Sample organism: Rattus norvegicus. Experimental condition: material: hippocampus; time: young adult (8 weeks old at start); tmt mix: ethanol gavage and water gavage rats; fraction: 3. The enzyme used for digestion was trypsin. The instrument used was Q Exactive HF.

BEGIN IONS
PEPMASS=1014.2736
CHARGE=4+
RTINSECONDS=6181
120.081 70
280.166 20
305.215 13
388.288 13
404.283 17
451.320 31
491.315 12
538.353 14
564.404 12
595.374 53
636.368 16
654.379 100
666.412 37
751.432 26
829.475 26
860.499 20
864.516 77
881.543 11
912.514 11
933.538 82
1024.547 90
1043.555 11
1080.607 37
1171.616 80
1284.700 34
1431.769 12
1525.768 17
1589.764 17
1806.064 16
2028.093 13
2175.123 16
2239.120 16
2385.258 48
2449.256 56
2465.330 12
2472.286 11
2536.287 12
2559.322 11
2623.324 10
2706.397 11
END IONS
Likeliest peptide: (+304.21)-VSYPLC(+57.02)FIFSSPLGC(+57.02)K(+304.21)PEQQMM(+15.99)YAGSK(+304.21) (prob. 50%); (+304.21)-VSYPLC(+57.02)FIFSSPLGC(+57.02)K(+304.21)PEQQM(+15.99)MYAGSK(+304.21) (prob. 50%)
From protein: Glia maturation factor beta (Gmfb, Q63228)
Location: 82-108
Peak labels (best match):
- b3, 654.379
- b6, 1024.547
- b7, 1171.616
- b5, 864.516
- Imm-F, 120.081
- y16, 2449.256
- y3, 595.374
- y16-CH4SO, 2385.258
- y4, 666.412
- b8, 1284.700
- y1, 451.320
- y5, 829.475
- b4, 751.432
- internal-PLGC(+57.02)K(+304.21), 860.499
- y11-CH4SO, 1525.768
- y11, 1589.764
- b1, 404.283
- y14, 2239.120
- y14-CH4SO, 2175.123
- b3-H2O, 636.368
- y2, 538.353
- whole tag, 305.215
- y17, 2536.287
- b9, 1431.769
- b16, 2465.330
- b2, 491.315
- y17-CH4SO, 2472.286
- y6-CH4SO, 912.514
- y19-CH4SO, 2706.397
- y18-CH4SO, 2559.322
- y7-CH4SO, 1043.555
- y18, 2623.324